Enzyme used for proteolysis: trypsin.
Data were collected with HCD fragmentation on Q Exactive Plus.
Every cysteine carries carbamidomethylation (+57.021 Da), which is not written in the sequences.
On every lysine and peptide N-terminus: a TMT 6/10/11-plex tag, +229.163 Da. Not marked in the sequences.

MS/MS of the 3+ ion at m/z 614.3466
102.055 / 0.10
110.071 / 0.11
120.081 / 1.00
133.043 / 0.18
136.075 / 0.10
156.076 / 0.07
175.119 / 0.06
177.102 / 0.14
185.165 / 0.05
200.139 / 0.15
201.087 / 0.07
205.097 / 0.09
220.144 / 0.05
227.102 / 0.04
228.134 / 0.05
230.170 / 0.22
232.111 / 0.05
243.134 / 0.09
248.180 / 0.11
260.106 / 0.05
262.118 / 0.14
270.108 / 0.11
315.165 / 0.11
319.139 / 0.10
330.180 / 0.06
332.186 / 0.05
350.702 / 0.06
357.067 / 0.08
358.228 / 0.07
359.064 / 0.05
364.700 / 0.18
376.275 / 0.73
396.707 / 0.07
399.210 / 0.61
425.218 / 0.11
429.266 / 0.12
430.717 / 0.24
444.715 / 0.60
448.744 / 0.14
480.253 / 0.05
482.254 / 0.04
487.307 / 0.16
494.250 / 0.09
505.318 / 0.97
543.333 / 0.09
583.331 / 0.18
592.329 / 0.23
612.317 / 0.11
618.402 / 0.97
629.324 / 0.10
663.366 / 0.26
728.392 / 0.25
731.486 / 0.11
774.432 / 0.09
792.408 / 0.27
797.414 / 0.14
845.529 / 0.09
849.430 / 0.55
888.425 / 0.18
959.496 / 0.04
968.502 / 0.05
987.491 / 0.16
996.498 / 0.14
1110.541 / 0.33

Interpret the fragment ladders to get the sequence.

Precursor record: m/z 614.3466 | charge 3+ | neutral mass 1840.018 Da.

y ladder, starting at 19.018 for water plus a proton, read from the C-terminus:
y1 376.275: +357.257 = K(+229.16)
y2 505.318: +129.043 = E
y3 618.402: +113.084 = L/I
y4 731.486: +113.084 = L/I
y5 845.529: +114.043 = N
Whole peptide (MH+) minus the last y ion: 995.50 = a stretch of undetermined residues

The b series is read from the N-terminus and starts from a proton (1.007):
b1 358.228: +357.221 = Q with the terminal +229.16
b2 429.266: +71.038 = A
b3 592.329: +163.063 = Y
b4 663.366: +71.037 = A
b5 792.408: +129.042 = E
b6 849.430: +57.022 = G
b7 996.498: +147.068 = F
b8 1110.541: +114.043 = N

The match is QAYAEGFNILEK (calculated mass 1840.014 Da). The steps do not tell L from I, so the letters chosen there are not shown by the ladders.

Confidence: 0.99
Identified fragments: 120.081 is immonium F, 505.318 is y2, 618.402 is y3, 376.275 is y1, 849.430 is b6, 1110.541 is b8, 792.408 is b5, 663.366 is b4, 592.329 is b3, 230.170 is whole tag, 487.307 is y2-H2O, 200.139 is internal NI-CO, 262.118 is internal FN, 177.102 is internal GF-CO, 996.498 is b7, 429.266 is b2, 731.486 is y4, 102.055 is immonium E, 136.075 is immonium Y, 319.139 is internal GFN, 845.529 is y5, 243.134 is internal LE, 205.097 is internal GF, 358.228 is b1, 201.087 is internal AE, 968.502 is a7, 228.134 is internal NI